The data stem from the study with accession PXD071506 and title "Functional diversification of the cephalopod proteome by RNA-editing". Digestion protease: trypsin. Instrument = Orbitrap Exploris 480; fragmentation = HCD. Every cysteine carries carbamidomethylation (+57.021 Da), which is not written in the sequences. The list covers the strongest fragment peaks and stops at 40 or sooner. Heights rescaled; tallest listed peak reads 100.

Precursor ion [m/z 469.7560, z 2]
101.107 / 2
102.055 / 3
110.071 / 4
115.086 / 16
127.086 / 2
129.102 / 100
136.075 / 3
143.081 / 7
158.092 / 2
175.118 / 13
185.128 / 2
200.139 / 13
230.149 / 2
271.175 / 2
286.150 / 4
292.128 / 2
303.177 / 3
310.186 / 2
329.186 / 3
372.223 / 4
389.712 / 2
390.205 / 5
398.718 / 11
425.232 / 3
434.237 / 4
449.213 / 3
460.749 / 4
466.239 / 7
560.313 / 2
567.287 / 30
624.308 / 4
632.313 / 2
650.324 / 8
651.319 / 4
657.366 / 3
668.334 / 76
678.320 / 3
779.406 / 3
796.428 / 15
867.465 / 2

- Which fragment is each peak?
  175.118 (y1 +R), 303.177 (y2 +Q), 466.239 (y3 +Y), 567.287 (y4 +T), 668.334 (y5 +T), 796.428 (y6 +K), 398.718 (y6++), 867.465 (y7 +A), 434.237 (y7++), 143.081 (b2 +AA), 271.175 (b3 +K), 372.223 (b4 +T), 158.092 (y1-NH3), 286.150 (y2-NH3), 449.213 (y3-NH3), 650.324 (y5-H2O), 779.406 (y6-NH3), 389.712 (y6-H2O++), 390.205 (y6-NH3++), 425.232 (y7-H2O++), 115.086 (a2), 460.749 (parent-H2O++), 200.139 (internal AK), 230.149 (internal KT), 292.128 (internal YQ), 101.107 (imm. K), 136.075 (imm. Y)

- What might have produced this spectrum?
  1. AAKTTYQR	0.99

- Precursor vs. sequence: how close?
  m/z (calc) = 469.7563; error = -0.7 ppm.

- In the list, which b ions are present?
  b2, b3 and b4.